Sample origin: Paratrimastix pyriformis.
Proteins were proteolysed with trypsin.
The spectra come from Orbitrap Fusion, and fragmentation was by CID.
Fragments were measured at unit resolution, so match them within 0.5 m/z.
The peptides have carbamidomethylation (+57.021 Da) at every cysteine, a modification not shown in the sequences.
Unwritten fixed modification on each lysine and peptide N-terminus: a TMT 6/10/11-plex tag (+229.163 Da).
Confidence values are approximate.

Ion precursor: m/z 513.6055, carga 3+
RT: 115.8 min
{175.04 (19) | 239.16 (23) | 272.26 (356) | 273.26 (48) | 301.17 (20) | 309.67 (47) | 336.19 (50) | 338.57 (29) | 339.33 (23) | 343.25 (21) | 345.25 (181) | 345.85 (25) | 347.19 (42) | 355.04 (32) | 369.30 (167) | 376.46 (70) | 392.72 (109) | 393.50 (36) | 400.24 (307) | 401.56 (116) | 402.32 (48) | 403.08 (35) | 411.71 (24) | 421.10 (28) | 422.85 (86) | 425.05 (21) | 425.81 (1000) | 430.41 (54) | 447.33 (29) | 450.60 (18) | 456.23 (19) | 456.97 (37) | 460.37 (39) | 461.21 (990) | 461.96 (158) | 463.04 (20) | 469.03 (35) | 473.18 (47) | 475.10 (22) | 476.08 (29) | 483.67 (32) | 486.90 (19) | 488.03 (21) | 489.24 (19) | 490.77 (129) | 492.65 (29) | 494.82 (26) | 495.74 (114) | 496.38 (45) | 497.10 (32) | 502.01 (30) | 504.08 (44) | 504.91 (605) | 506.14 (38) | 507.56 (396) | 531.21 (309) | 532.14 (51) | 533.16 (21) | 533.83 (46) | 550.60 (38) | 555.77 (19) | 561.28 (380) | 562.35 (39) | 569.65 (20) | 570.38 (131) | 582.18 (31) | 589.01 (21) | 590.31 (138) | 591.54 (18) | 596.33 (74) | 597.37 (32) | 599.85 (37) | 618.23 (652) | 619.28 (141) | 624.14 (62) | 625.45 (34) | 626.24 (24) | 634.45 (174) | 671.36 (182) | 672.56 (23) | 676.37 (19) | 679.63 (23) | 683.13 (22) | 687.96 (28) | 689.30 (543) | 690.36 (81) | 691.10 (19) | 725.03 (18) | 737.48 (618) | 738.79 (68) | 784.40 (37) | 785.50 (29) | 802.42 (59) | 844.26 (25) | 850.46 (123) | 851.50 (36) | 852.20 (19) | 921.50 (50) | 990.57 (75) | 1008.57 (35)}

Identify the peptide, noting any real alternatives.
TAMGFLASMQPR (99%)

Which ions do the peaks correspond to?
425.81 b6++, 461.21 b7++, 618.23 y5, 737.48 b5, 504.91 b8++, 689.30 y6, 507.56 precursor-H2O+++, 561.28 b9-H2O++, 272.26 y2, 531.21 y4, 400.24 y3, 671.36 y6-H2O, 345.25 y6++, 634.45 b10++, 369.30 b5++, 619.28 y5 isotope, 590.31 b4, 570.38 b9++, 850.46 b6, 401.56 y7++, 495.74 b8-H2O++, 392.72 y7-H2O++, 690.36 y6 isotope, 990.57 b8-H2O, 802.42 y7, 532.14 y4 isotope, 921.50 b7, 851.50 b6 isotope, 1008.57 b8

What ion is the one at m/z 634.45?
The m/z 634.45 peak is b10++, meaning the first 10 residues (TAMGFLASMQ), charge 2+.

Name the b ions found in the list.
b4, b5, b6, b7, b8, b9 and b10.